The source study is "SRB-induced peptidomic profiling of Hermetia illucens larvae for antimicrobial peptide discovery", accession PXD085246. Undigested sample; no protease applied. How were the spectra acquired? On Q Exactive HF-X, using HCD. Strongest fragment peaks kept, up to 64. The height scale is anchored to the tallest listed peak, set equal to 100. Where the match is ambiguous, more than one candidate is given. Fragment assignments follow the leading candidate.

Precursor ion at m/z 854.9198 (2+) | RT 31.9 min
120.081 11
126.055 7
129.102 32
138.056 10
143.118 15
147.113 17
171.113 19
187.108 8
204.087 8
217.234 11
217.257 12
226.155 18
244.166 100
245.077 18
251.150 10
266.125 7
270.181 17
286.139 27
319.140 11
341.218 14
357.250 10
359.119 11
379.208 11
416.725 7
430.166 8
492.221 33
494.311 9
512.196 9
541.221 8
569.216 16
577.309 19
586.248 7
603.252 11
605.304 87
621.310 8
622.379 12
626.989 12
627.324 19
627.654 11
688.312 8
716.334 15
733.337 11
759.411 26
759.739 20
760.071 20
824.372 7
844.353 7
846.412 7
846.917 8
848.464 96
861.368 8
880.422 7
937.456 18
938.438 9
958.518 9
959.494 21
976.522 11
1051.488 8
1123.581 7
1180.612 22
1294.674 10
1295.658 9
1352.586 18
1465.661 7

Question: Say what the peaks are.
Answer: 147.113: y1 +K | 244.166: y2 +P | 357.250: y3 +I | 494.311: y4 +H | 848.464: y8 | 976.522: y9 +Q | 1123.581: y10 +F | 1180.612: y11 +G | 171.113: b2 +VA | 286.139: b3 +D | 586.248: b6 +ENG | 861.368: b8 +FQ | 1352.586: b13 | 1465.661: b14 +I | 733.337: b14++ | 129.102: y1-H2O | 226.155: y2-H2O | 958.518: y9-H2O | 959.494: y9-NH3 | 512.196: b5-NH3 | 569.216: b6-NH3 | 844.353: b8-NH3 | 143.118: a2 | 846.412: p-NH3++ | 245.077: internal DE | 251.150: internal HI | 266.125: internal GAH | 319.140: internal NGF | 359.119: internal DEN | 379.208: internal GAHI | 492.221: internal PEGAH | 605.304: internal PEGAHI | 120.081: Imm-F | 846.917: p-NH3++ 13C

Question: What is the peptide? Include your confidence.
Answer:
1. VADENGFQPEGAHIPK 99%